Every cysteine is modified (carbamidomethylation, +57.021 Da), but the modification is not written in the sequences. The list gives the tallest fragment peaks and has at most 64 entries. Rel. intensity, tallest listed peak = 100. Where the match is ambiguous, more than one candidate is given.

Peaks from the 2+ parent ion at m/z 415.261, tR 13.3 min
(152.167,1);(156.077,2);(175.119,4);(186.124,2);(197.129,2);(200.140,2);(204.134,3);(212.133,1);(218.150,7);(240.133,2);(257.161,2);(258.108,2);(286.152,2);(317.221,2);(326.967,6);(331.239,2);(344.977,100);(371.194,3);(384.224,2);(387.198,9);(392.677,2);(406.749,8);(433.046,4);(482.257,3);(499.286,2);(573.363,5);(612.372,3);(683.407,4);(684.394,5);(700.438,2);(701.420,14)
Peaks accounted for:
y2-H2O: 200.140
y2: 218.150
b2-NH3: 240.133
b2: 257.161
y3: 331.239
int. QEL: 371.194
p-NH3^2+: 406.749
b4-NH3: 482.257
b4: 499.286
y5: 573.363
b5: 612.372
b6: 683.407
y6-NH3: 684.394
y6: 701.420
Peptide candidates: {"KQELLAK": "99%"}
Modifications: none; Molecular formula: C37H68N10O11; Theoretical neutral mass: 828.5069 Da; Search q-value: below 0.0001; Protein: Ferredoxin oxidoreductase gamma subunit (forG2, O67231); Measured neutral mass: 828.507 Da; Stretches of unproven order: E3-L4

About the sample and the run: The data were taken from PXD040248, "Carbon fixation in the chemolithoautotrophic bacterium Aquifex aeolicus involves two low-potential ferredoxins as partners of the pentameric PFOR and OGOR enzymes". Sampled organism(s): Aquifex aeolicus. Experimental condition: strain: VF5; material: cells; medium: SME mineral medium with thiosulfate under H2/CO2; time: late exponential phase; extract: total protein extract (5% SDS), S-Trap digestion. Protein cleavage by trypsin. Peptides were fragmented with HCD and the spectra were recorded on Q Exactive.